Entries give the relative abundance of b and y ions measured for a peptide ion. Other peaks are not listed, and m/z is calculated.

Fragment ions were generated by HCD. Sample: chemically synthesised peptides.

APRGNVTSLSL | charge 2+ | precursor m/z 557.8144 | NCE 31
132.102 360 y1
219.134 879 y2
332.218 80 y3
392.209 120 b8^2
492.267 120 b10^2
496.263 80 b5
595.331 320 b6
696.379 320 b7
783.411 999 b8
896.495 839 b9
983.527 200 b10

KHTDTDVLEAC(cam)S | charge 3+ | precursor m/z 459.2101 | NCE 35
106.050 999 y1
241.622 20 b4^2
266.081 290 y2
266.161 120 b2
292.145 10 b5^2
337.118 20 y3
349.659 300 b6^2
367.209 40 b3
399.193 400 b7^2
455.735 230 b8^2
482.236 70 b4
520.256 250 b9^2
555.775 30 b10^2
583.283 50 b5
698.310 330 b6
797.379 569 b7
910.463 240 b8
1039.505 120 b9
1110.543 60 b10

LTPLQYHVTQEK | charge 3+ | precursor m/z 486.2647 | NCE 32
147.113 230 y1
215.139 539 b2
276.155 140 y2
312.192 10 b3
371.198 110 y6^2
404.214 60 y3
452.730 100 y7^2
505.262 480 y4
516.759 170 y8^2
573.301 529 y9^2
604.330 310 y5
621.828 999 y10^2
655.841 10 b11^2
672.351 70 y11^2
741.389 320 y6
904.452 330 y7
1032.511 200 y8
1145.595 90 y9

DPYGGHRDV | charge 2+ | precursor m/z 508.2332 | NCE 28
213.087 210 b2
292.151 10 y5^2
320.662 40 y6^2
376.150 80 b3
389.214 40 y3
392.180 50 b7^2
402.193 270 y7^2
433.172 50 b4
449.694 60 b8^2
450.720 999 y8^2
490.193 20 b5
526.273 60 y4
583.295 170 y5
627.252 10 b6
640.316 879 y6
803.379 460 y7

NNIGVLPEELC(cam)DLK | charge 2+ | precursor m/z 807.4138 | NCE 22
147.113 20 y1
229.093 350 b2
260.197 10 y2
342.177 380 b3
399.199 130 b4
498.267 260 b5
535.254 20 y4
558.784 20 y9^2
611.351 240 b6
693.371 120 y12^2
1003.477 999 y8
1116.561 490 y9
1215.629 100 y10
1272.650 649 y11
1385.734 50 y12
1467.715 10 b13

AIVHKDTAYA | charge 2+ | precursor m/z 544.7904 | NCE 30
185.128 809 b2
253.118 999 y2
284.197 150 b3
403.196 280 y7^2
418.735 270 b8^2
421.256 220 b4
452.730 959 y8^2
500.267 400 b9^2
509.272 340 y9^2
668.325 260 y6
765.425 180 b7
805.384 629 y7
836.462 729 b8
904.452 539 y8

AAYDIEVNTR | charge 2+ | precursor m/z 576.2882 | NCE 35
143.081 270 b2
175.119 120 y1
276.167 70 y2
306.145 50 b3
366.206 10 y6^2
390.210 190 y3
421.172 160 b4
489.278 609 y4
618.321 999 y5
731.405 869 y6
846.432 969 y7
1009.495 360 y8
1080.532 30 y9

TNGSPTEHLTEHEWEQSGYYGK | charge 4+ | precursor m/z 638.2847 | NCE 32
147.113 391 y1
204.134 823 y2
216.098 580 b2
273.119 175 b3
360.151 27 b4
367.198 688 y3
530.261 149 y4
587.282 364 y5
621.948 108 y15^3
664.962 54 y16^3
674.314 607 y6
692.302 216 y11^2
698.645 81 y17^3
730.996 999 y18^3
760.006 95 y19^3
779.014 216 y20^3
802.373 324 y7
807.347 135 y13^2
863.889 216 y14^2
874.879 54 b15^2
931.416 446 y8
932.418 526 y15^2
996.940 149 y16^2
1010.935 54 b18^2
1038.485 54 b10
1047.464 149 y17^2
1095.990 270 y18^2
1117.495 526 y9
1246.537 175 y10
1383.596 54 y11
1613.687 40 y13

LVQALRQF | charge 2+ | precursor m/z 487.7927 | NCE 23
166.086 50 y1
213.160 370 b2
294.145 40 y2
341.218 160 b3
381.716 330 y6^2
412.255 40 b4
431.251 80 y7^2
450.246 140 y3
525.340 30 b5
563.330 170 y4
634.367 490 y5
681.441 70 b6
762.426 999 y6
861.494 90 y7

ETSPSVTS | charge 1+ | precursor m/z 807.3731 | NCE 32
207.098 90 y2
306.166 70 y3
318.130 60 b3
490.251 999 y5
502.214 80 b5
577.283 180 y6
601.283 100 b6